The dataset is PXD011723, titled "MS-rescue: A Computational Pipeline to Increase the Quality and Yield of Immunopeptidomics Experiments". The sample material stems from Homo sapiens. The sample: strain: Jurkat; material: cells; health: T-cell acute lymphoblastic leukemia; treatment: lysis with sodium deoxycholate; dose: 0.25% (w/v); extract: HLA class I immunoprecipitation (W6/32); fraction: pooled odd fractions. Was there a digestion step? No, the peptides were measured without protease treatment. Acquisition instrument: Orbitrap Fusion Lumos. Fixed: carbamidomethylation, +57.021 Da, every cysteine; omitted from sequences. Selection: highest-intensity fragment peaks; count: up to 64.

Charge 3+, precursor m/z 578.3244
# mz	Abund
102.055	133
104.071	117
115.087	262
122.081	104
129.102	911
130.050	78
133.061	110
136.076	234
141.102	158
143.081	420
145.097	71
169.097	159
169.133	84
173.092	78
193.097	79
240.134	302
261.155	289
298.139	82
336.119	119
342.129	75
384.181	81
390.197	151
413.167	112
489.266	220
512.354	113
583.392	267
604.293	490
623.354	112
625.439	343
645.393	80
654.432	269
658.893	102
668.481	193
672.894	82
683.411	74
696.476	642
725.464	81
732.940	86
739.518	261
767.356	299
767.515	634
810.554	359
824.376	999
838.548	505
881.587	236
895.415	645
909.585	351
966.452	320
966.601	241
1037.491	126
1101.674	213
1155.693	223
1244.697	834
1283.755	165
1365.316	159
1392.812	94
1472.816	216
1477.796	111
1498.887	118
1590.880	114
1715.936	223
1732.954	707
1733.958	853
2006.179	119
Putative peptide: AALKKALAAAGYDVEKN [very high]
Elemental formula: C77H129N21O24
Theoretical neutral mass: 1731.9519 Da
Precursor error: -0.3 ppm
Measured neutral mass: 1731.951 Da
Peak assignments:
* 824.376 = y7
* 1733.958 = parent 13C
* 1244.697 = b13
* 1732.954 = parent
* 895.415 = y8
* 696.476 = b7
* 767.515 = b8
* 838.548 = b9
* 604.293 = y5
* 143.081 = b2
* 810.554 = a9
* 909.585 = b10
* 966.452 = y9
* 767.356 = y6
* 261.155 = y2
* 583.392 = b6
* 115.087 = a2
* 739.518 = a8
* 966.601 = b11
* 881.587 = a10
* 136.076 = immonium Y
* 489.266 = y4
* 1472.816 = b15
* 668.481 = a7
* 390.197 = y3
* 102.055 = immonium E
* 1037.491 = y10
* 336.119 = int(GYD)
* 1590.880 = y15
* 512.354 = b5
* 1477.796 = y14
* 133.061 = y1
* 384.181 = y6²⁺